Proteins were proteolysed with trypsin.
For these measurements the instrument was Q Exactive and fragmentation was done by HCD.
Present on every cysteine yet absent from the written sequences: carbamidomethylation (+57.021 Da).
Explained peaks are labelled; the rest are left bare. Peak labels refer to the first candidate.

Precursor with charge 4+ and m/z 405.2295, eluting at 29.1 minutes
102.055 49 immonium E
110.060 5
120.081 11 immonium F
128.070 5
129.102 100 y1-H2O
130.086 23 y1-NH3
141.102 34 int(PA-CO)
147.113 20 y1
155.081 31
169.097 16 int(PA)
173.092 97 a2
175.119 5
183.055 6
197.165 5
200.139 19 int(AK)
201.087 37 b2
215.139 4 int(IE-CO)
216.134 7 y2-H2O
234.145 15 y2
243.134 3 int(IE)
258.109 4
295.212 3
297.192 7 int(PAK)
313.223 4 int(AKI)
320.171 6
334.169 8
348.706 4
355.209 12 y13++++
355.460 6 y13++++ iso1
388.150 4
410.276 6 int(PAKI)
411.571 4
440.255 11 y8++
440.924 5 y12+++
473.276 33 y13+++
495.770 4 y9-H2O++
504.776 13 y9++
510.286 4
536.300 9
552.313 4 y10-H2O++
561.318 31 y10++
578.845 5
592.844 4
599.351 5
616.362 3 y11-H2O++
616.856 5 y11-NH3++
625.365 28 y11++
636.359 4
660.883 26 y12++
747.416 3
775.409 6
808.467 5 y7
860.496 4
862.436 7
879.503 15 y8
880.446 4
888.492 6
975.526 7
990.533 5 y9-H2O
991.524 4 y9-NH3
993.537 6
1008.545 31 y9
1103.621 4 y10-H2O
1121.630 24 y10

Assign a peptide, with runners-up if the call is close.
AEPAKIEAFRASLSK
Match probability: 0.99
Alternative assignments: nothing close